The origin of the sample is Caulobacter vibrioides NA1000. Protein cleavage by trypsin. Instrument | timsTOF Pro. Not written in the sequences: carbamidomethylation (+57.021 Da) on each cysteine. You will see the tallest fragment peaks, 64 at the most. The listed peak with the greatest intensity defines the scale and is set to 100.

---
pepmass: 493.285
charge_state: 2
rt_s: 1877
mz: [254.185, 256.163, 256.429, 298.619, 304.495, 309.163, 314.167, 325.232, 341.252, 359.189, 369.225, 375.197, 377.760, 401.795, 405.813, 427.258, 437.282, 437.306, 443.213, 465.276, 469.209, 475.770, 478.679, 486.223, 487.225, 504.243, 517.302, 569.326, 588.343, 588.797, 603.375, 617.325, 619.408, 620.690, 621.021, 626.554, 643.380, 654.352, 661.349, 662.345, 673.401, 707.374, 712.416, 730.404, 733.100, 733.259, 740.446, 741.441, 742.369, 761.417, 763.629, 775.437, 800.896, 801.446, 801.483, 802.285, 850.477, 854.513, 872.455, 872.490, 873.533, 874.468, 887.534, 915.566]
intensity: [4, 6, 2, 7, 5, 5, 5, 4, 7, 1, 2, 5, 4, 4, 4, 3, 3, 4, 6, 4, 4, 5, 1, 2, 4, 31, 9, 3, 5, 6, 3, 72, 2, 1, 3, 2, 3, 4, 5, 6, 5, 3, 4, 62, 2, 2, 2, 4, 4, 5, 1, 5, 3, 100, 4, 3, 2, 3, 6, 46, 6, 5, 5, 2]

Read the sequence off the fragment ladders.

The precursor at m/z 493.285 with charge 2+ has a neutral mass of 984.555 Da.

y series, C-terminal residue first, counted from water plus a proton (19.018):
y(n) 375.197: +356.179 = an unassigned stretch
y(n) 504.243: +129.046 = E
y(n) 617.325: +113.082 = L/I
y(n) 730.404: +113.079 = L/I
y(n) 801.446: +71.042 = A
y(n) 872.490: +71.044 = A
From the last y ion to the whole peptide (MH+): 113.07 = L/I

What the steps support is LAALLE{356.179}; they leave the rest open. Any L could be I.

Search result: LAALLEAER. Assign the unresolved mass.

356.179 = AER (calculated 356.181)
Total: 984.560 Da calculated, 984.555 Da from the precursor.

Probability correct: 0.99
Assignments: b(3) = 256.163, y(5) 2+ = 309.163, y(3) = 375.197, int ALLE = 427.258, int LEAE = 443.213, y(4)-H2O = 486.223, y(4) = 504.243, y(5) = 617.325, y(6) = 730.404, y(7) = 801.446, y(8) = 872.490